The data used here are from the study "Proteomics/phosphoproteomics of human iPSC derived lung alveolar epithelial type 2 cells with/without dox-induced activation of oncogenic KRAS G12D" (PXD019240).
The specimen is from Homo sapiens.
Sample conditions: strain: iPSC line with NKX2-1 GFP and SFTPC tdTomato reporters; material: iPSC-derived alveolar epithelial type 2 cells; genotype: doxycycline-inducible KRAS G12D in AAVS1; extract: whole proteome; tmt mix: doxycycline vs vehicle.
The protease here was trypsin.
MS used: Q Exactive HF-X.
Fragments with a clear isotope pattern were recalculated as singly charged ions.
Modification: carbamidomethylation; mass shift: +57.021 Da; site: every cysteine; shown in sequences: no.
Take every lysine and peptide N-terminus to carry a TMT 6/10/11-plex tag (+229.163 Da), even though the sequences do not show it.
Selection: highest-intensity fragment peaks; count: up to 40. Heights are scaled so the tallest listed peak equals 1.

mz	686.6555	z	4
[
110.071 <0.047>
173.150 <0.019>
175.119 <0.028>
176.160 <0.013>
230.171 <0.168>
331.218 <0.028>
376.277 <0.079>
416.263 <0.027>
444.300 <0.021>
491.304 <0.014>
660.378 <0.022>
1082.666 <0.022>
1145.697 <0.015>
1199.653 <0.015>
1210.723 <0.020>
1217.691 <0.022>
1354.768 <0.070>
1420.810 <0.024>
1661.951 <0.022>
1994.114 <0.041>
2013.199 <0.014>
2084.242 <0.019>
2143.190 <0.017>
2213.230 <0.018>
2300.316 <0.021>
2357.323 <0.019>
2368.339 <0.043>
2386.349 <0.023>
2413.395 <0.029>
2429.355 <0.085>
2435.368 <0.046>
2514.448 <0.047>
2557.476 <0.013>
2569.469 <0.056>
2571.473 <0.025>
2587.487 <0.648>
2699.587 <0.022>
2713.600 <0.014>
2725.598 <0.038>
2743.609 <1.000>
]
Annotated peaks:
- y1 +K, 376.277
- y2 +D, 491.304
- y5 +SFK, 1082.666
- y6 +Q, 1210.723
- y12, 2013.199
- y13 +A, 2084.242
- y15 +SE, 2300.316
- y16 +L, 2413.395
- b1 +T, 331.218
- b2 +L, 444.300
- b4 +SE, 660.378
- b7 +AGK, 1145.697
- b10 +STS, 1420.810
- b12 +IQ, 1661.951
- b16, 2368.339
- prec, 2743.609
- cleaved tag, 230.171
Possible peptides:
1. TLSEAGKSTSIQSFKDK, probability 90%
Mods: only the fixed ones
Calculated monoisotopic mass: 2742.5939 Da
Error: -0.4 ppm
Intensity explained: 54%
Source protein: Plastin-3 (PLS3, P13797)
Protein positions: 531-547
Species: Homo sapiens
Precursor neutral mass: 2742.593 Da
Residues the ladder does not order: S3-E4, G6-K7, S8-S10, S13-K15